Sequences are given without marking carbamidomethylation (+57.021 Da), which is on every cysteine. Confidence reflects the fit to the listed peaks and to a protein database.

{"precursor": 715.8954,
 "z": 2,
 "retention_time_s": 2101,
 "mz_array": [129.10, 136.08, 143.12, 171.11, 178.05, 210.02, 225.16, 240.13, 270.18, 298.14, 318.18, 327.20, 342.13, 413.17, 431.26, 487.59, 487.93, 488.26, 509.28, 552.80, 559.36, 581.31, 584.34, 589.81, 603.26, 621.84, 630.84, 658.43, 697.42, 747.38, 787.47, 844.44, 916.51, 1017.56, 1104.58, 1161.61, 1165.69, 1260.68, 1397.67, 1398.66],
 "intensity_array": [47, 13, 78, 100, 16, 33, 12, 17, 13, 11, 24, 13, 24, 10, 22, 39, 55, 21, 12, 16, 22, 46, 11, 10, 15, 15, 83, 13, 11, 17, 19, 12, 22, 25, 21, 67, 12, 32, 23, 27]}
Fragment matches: y1-18 = 129.10, a2 = 143.12, b2 = 171.11, b3 = 270.18, y3 = 318.18, b4 = 327.20, y4 = 431.26, y9^2+ = 509.28, y10^2+ = 552.80, y5 = 559.36, y11^2+ = 581.31, y12-18^2+ = 621.84, y12^2+ = 630.84, y6 = 658.43, y7 = 787.47, y8 = 916.51, y9 = 1017.56, y10 = 1104.58, y11 = 1161.61, y12 = 1260.68
Top hit: AVVGSTEEVKIGNK
Conf.: 99%
Mods: none
Calculated monoisotopic mass: 1429.7777 Da
Precursor error: -1.0 ppm
Explained intensity: 64%
Backbone bonds with an ion: 10 of 13
Taxon: Homo sapiens
Precursor neutral mass: 1429.776 Da

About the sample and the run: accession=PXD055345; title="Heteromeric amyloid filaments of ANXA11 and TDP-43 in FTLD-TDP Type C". The sample material stems from Homo sapiens. Sample details: material: prefrontal cortex, sarkosyl-insoluble filament extract; clinical group: FTLD-TDP type C; extract: sarkosyl-insoluble, chymotrypsin digest; fraction: 1. Proteins were subjected to digestion with chymotrypsin. These are HCD spectra acquired on Q Exactive Plus.